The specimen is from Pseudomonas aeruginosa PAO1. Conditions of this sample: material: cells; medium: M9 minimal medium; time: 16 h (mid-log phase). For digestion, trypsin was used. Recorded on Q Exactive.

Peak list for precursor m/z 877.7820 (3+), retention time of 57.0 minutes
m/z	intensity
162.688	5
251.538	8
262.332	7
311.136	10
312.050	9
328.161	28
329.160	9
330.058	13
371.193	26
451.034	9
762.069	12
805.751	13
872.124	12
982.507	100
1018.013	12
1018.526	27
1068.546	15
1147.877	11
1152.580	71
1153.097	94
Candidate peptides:
* QAQPATAPNATAAAPNAARPAAAASGASR (about even)
Fragment ions: 982.51: y22++ | 1018.01: y23++ | 1068.55: y24++ | 1152.58: y26++ | 328.16: b3 | 311.14: b3-NH3